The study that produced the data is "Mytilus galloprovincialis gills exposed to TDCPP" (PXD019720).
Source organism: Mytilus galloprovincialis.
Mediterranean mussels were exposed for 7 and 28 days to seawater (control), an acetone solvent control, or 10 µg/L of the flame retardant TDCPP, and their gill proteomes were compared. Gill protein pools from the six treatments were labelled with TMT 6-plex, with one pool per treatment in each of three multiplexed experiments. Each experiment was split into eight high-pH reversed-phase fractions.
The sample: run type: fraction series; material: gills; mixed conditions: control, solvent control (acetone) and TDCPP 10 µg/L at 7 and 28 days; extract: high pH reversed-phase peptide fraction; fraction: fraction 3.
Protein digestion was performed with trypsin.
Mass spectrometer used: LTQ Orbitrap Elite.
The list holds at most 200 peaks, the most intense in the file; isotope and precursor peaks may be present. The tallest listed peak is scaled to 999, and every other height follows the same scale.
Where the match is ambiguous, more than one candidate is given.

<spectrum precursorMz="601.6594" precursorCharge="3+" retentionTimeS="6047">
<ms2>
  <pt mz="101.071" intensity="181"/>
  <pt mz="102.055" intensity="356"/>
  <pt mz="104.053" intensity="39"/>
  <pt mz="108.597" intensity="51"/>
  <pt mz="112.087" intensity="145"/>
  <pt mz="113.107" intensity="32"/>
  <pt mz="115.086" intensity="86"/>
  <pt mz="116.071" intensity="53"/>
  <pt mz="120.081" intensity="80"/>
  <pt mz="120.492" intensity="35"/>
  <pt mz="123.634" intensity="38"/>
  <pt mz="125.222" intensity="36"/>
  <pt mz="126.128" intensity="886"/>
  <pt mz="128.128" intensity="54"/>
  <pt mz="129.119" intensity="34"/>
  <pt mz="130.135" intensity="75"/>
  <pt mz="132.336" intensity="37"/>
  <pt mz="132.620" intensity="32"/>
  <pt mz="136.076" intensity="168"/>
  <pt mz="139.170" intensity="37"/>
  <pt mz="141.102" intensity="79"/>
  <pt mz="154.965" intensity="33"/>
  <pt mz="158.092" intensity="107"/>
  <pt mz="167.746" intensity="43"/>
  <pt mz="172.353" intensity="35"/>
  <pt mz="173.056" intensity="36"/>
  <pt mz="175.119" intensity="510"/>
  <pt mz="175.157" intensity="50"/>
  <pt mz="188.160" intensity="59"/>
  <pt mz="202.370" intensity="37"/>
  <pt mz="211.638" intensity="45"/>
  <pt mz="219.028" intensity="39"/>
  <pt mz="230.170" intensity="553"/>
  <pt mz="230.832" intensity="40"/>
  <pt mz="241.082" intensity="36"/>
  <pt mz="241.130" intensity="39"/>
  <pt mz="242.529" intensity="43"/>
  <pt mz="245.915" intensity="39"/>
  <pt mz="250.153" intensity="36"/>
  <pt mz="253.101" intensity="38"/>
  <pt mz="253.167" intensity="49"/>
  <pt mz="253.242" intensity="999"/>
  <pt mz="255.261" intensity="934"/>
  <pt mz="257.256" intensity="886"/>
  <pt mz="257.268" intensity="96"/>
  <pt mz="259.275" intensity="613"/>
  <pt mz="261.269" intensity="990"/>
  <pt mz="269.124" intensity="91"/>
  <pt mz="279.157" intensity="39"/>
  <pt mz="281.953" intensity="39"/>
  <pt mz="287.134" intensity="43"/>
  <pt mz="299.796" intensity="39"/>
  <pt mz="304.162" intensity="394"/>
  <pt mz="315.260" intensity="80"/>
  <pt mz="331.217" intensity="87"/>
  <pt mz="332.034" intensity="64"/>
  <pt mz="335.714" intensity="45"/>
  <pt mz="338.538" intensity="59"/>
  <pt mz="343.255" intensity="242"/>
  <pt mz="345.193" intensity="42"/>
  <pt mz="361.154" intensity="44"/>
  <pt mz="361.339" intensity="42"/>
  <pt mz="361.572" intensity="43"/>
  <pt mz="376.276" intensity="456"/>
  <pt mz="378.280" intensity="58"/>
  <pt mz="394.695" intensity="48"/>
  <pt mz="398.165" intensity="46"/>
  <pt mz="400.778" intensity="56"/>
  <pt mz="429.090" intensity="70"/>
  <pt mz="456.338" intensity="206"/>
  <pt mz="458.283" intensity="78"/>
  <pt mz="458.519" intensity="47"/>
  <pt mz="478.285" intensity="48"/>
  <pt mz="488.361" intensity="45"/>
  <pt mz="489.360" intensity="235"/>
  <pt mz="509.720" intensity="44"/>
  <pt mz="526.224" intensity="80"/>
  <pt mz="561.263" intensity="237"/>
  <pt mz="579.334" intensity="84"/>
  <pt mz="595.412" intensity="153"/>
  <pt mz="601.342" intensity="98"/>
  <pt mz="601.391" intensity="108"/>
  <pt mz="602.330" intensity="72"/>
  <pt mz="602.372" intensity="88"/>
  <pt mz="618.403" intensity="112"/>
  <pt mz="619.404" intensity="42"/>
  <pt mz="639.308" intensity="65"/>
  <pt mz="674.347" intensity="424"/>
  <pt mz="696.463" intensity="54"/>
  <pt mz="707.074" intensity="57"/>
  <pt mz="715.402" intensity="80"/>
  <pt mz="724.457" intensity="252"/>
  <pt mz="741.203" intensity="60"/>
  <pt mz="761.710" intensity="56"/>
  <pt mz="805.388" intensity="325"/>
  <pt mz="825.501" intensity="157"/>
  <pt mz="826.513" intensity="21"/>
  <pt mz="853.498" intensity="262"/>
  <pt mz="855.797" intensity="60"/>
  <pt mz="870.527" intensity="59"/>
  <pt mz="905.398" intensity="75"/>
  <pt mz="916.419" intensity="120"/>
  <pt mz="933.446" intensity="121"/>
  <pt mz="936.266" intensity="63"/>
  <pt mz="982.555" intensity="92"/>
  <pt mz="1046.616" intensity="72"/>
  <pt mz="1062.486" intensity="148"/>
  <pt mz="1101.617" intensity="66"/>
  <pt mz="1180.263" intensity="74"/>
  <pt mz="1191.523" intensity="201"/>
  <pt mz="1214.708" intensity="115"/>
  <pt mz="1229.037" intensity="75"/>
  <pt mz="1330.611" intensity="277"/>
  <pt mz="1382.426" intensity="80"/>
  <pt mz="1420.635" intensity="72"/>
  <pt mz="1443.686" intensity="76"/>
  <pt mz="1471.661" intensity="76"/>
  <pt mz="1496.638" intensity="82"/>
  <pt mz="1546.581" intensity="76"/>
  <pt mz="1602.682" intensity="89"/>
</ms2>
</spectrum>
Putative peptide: [+229.1629]-LIREEQMLQEER (0.99)
Modified residues: a TMT 6/10/11-plex tag on the N-terminus | Monoisotopic mass: 1801.9559 Da | Precursor mass error: +0.2 ppm | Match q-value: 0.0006 | Species: Mytilus galloprovincialis | Stretches of unproven order: Q9-E10
What each peak is: 126.128 is reporter ion | 230.170 is cleaved tag | 175.119 is y1 | 674.347 is y5 | 304.162 is y2 | 102.055 is imm. E | 805.388 is y6 | 1330.611 is y10-NH3 | 853.498 is b5-NH3 | 724.457 is b4-NH3 | 343.255 is b1 | 561.263 is y4 | 456.338 is b2 | 1191.523 is y9 | 101.071 is imm. Q | 595.412 is b3-NH3 | 1062.486 is y8 | 112.087 is imm. R-NH3 | 933.446 is y7 | 916.419 is y7-NH3 | 158.092 is y1-NH3 | 315.260 is a1 | 1443.686 is y11-NH3 | 130.135 is reporter ion | 870.527 is b5 | 128.128 is reporter ion | 287.134 is y2-NH3 | 104.053 is imm. M